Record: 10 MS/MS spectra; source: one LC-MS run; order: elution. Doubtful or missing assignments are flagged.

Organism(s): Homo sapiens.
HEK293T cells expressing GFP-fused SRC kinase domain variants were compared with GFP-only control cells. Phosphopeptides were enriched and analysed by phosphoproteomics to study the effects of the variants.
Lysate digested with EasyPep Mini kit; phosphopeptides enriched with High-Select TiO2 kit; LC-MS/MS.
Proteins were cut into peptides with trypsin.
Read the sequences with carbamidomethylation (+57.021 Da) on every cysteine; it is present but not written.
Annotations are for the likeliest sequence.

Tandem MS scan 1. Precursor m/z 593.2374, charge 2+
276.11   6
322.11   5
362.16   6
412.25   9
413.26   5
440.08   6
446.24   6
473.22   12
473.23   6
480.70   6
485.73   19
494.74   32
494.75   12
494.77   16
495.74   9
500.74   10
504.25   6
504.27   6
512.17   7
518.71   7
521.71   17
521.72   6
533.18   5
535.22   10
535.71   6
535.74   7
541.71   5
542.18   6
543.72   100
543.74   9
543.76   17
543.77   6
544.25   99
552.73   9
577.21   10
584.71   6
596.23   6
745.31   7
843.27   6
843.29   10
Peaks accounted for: 500.74 [y8-18(2+)], 544.25 [prec-98(2+)]
Best candidate: S[Phospho]HSDNDRFK
Confidence in the match: 40%
Other candidates: SHS[Phospho]DNDRFK (confidence 20%); another sequence or form (confidence 40%)
The doubt is over which residue is modified.
Precursor neutral mass: 1184.460 Da

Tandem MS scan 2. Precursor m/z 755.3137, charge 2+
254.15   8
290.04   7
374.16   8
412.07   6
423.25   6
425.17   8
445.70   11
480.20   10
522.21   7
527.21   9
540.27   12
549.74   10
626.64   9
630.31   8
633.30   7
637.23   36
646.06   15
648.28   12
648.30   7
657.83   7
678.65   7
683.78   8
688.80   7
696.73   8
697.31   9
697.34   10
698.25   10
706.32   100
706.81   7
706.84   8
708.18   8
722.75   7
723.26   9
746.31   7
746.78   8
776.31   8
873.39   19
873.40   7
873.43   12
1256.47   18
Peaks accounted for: 648.28 [y5], 873.39 [y7 +PQ], 1256.47 [y10 +S[Phospho]TD], 522.21 [b4], 637.23 [b5 +D], 480.20 [b8(2+) +PQP], 374.16 [y3-17], 706.32 [prec-98(2+)], 746.31 [prec-18(2+)]
Best candidate: RPS[Phospho]TDPQPCSER
Confidence in the match: 50%
Other candidates: RPST[Phospho]DPQPCSER (confidence 35%)
The doubt is over which residue is modified.
Precursor neutral mass: 1508.613 Da

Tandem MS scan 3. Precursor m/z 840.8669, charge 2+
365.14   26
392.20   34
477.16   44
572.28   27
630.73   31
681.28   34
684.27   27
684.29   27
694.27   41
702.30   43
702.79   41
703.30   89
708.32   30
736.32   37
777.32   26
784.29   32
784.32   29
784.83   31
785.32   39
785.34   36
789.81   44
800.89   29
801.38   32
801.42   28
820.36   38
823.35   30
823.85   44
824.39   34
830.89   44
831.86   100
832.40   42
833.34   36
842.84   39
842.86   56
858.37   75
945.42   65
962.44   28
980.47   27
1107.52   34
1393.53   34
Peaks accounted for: 702.30 [y5], 858.37 [y6 +R], 945.42 [y7 +S], 702.79 [y11(2+)], 784.32 [y12(2+) +Y], 736.32 [b6], 823.35 [b7 +S], 684.27 [y5-18], 694.27 [y11-17(2+)], 708.32 [a6], 831.86 [prec-18(2+)], 365.14 [internal YNS]
Best candidate: LYNSEESRPY[Phospho]TNK
Confidence in the match: 75%
Other candidates: LYNSEES[Phospho]RPYTNK (confidence 5%); LYNSEESRPYT[Phospho]NK (confidence 5%)
The doubt is over which residue is modified.
Precursor neutral mass: 1679.719 Da

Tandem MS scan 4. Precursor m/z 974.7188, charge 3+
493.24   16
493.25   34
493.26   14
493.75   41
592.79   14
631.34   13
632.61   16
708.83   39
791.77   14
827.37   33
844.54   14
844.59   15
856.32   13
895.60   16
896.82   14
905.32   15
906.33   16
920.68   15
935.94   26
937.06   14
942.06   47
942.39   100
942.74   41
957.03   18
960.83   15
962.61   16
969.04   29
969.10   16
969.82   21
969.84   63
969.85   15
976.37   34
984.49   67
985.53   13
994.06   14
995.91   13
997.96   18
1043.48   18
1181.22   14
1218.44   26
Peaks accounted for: -
Best candidate: no peptide assigned
Precursor neutral mass: 2921.135 Da

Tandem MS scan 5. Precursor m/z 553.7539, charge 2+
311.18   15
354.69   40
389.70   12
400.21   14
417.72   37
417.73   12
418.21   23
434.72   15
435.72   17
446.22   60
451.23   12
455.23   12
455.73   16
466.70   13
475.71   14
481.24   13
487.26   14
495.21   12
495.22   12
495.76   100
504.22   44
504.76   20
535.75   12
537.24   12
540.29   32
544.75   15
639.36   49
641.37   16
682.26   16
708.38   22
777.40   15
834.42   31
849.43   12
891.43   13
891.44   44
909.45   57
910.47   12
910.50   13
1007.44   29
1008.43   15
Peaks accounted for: 540.29 [y4], 639.36 [y5 +V], 475.71 [y8(2+) +GSS[Phospho]], 1007.44 [y9 +G], 504.22 [y9(2+)], 466.70 [b9(2+)], 311.18 [y5-18(2+)], 708.38 [y6-98], 354.69 [y6-98(2+)], 909.45 [y9-98], 455.23 [y9-98(2+)], 495.21 [y9-18(2+)], 834.42 [b9-98], 417.72 [b9-98(2+)], 504.76 [prec-98(2+)], 544.75 [prec-18(2+)]
Best candidate: VGGSS[Phospho]VDLHR
Confidence in the match: 95%
Other candidates: n/a
Theoretical neutral mass: 1105.4917 Da
Bonds covered: 5 of 9
Precursor neutral mass: 1105.493 Da

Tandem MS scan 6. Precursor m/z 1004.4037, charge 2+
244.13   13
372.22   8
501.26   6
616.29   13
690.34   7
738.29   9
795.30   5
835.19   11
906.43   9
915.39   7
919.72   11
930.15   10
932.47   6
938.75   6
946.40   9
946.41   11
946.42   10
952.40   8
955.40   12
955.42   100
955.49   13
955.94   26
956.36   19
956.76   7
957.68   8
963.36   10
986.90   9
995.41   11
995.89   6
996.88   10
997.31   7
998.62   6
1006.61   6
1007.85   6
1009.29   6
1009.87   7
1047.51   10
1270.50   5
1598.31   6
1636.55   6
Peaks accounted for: 372.22 [y3 +PQK], 501.26 [y4 +E], 1270.50 [y11], 738.29 [b6], 795.30 [b7 +G], 1636.55 [b14], 955.42 [prec-98(2+)], 995.41 [prec-18(2+)], 995.89 [prec-17(2+)]
Best candidate: SRPTS[Phospho]EGS[Phospho]DIESTEPQK
Confidence in the match: 15%
Other candidates: S[Phospho]RPTSEGS[Phospho]DIESTEPQK (confidence 15%); SRPTS[Phospho]EGSDIES[Phospho]TEPQK (confidence 10%); S[Phospho]RPTSEGSDIES[Phospho]TEPQK (confidence 10%); another sequence or form (confidence 50%)
The doubt is over which residue is modified.
Precursor neutral mass: 2006.793 Da

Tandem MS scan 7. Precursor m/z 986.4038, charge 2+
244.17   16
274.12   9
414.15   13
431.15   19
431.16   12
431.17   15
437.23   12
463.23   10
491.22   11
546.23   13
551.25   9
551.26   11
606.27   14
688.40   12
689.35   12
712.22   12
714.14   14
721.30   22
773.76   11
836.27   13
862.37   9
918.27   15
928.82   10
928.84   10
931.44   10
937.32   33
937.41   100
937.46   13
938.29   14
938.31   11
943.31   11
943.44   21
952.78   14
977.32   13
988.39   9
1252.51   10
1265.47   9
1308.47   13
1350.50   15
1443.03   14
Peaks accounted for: 244.17 [y2 +PK], 931.44 [y8], 1252.51 [y11 +PGS[Phospho]], 862.37 [y15(2+)], 491.22 [b4], 1350.50 [y12-17], 463.23 [a4], 937.41 [prec-98(2+)]
Best candidate: [Gln->pyro-Glu]-QHLENDPGS[Phospho]NEDTDIPK
Confidence in the match: 80%
Other candidates: [Gln->pyro-Glu]-QHLENDPGSNEDT[Phospho]DIPK (confidence 10%)
The doubt is over which residue is modified.
Precursor neutral mass: 1970.793 Da

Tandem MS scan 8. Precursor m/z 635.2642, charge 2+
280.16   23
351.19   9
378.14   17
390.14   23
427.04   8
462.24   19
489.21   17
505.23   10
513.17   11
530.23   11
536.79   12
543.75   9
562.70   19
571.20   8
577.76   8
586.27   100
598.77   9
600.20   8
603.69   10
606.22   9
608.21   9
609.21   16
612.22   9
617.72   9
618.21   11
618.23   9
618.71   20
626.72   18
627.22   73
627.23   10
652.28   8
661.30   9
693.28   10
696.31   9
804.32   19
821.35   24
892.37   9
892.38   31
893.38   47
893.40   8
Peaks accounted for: 693.28 [y5], 821.35 [y6 +Q], 892.38 [y7 +A], 378.14 [b3 +S[Phospho]PL], 804.32 [y6-17], 280.16 [b3-98], 586.27 [prec-98(2+)]
Best candidate: S[Phospho]PLAQMEEER
Confidence in the match: 90%
Other candidates: n/a
Theoretical neutral mass: 1268.5108 Da
Bonds covered: 3 of 9
Precursor neutral mass: 1268.514 Da

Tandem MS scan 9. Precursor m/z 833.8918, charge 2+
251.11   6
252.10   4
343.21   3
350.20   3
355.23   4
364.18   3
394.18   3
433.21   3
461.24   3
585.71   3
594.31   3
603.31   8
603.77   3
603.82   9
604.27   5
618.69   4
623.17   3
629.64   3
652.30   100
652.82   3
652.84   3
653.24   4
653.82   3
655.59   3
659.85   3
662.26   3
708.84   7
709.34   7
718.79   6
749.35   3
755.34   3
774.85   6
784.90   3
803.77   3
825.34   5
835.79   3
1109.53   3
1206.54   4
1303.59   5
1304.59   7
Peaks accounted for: 755.34 [y7], 1206.54 [y11], 603.77 [y11(2+)], 1303.59 [y12 +P], 652.30 [y12(2+)], 708.84 [y13(2+) +L], 251.11 [b2 +SY], 364.18 [b3 +L], 461.24 [b4 +P], 603.31 [y12-98(2+)], 659.85 [y13-98(2+)], 784.90 [prec-98(2+)], 603.82 [y12-98(2+) iso1], 709.34 [y13(2+) iso1], 1304.59 [y12 iso1]
Best candidate: SYLPPPEQPS[Phospho]SGSLK
Confidence in the match: 30%
Other candidates: SYLPPPEQPSS[Phospho]GSLK (confidence 30%); SYLPPPEQPSSGS[Phospho]LK (confidence 30%)
The doubt is over which residue is modified.
Precursor neutral mass: 1665.769 Da

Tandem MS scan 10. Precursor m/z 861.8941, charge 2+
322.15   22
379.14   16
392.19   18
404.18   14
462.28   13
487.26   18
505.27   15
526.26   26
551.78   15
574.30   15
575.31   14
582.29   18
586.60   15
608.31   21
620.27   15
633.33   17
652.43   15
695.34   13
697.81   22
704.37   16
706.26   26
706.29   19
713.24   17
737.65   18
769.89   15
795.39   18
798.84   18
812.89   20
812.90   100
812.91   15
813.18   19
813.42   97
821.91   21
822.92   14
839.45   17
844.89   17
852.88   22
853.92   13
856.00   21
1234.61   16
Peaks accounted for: 582.29 [y6], 839.45 [y8 +RT], 526.26 [y10(2+) +PD], 505.27 [b4], 487.26 [b4-18], 574.30 [b5-98], 812.90 [prec-98(2+)], 852.88 [prec-18(2+)]
Best candidate: DIYLS[Phospho]PDRTGSSFGK
Confidence in the match: 90%
Other candidates: n/a
Theoretical neutral mass: 1721.7662 Da
Bonds covered: 4 of 14
Precursor neutral mass: 1721.774 Da